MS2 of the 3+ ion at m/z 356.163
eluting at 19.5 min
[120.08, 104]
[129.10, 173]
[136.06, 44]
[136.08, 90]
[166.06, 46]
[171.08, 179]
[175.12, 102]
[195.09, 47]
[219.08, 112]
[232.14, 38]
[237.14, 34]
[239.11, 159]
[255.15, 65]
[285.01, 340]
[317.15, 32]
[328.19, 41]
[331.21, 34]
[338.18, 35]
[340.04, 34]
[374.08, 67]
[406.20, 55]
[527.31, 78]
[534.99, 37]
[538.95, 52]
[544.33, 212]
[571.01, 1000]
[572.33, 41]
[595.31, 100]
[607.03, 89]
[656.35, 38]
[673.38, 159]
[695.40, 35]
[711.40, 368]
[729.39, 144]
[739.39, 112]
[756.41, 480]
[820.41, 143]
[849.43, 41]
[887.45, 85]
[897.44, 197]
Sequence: DMM[+15.9949]EGRVGR [95%]; else DM[+15.9949]MEGRVGR [5%]
Too few site-determining ions to place the modification firmly.
Mods: oxidation on M3
Molecular formula: C40H71N15O15S2
Theoretical neutral mass: 1065.4695 Da
Matched intensity: 29%
Bond coverage: 6 of 8
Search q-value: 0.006
Protein: Nuclear receptor corepressor 2 (NCOR2, Q9Y618)
Protein positions: 1312-1320
Protein's organism: Homo sapiens
Observed mass: 1065.467 Da
Residues the ladder does not order: D1-M2, G5-R6
Ion assignments for the first candidate:
[120.08, 104] [none]
[129.10, 173] [none]
[136.06, 44] [none]
[136.08, 90] [none]
[166.06, 46] [none]
[171.08, 179] [none]
[175.12, 102] [y1]
[195.09, 47] [none]
[219.08, 112] [a2]
[232.14, 38] [y2]
[237.14, 34] [none]
[239.11, 159] [none]
[255.15, 65] [none]
[285.01, 340] [none]
[317.15, 32] [none]
[328.19, 41] [y6-H2O^2]
[331.21, 34] [y3]
[338.18, 35] [none]
[340.04, 34] [none]
[374.08, 67] [none]
[406.20, 55] [none]
[527.31, 78] [y5-NH3]
[534.99, 37] [none]
[538.95, 52] [none]
[544.33, 212] [y5]
[571.01, 1000] [none]
[572.33, 41] [none]
[595.31, 100] [none]
[607.03, 89] [none]
[656.35, 38] [y6-NH3]
[673.38, 159] [y6]
[695.40, 35] [none]
[711.40, 368] [none]
[729.39, 144] [none]
[739.39, 112] [none]
[756.41, 480] [y7-CH4SO]
[820.41, 143] [y7]
[849.43, 41] [none]
[887.45, 85] [y8-CH4SO]
[897.44, 197] [none]

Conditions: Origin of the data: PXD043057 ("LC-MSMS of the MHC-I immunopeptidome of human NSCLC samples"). The sample under study is from Homo sapiens. The sample: material: lung tumor tissue; clinical group: non-small cell lung carcinoma; extract: MHC class I immunoprecipitation (W6/32), eluted peptides. The experiment did not involve protease digestion of the sample. Data acquired on orbitrap.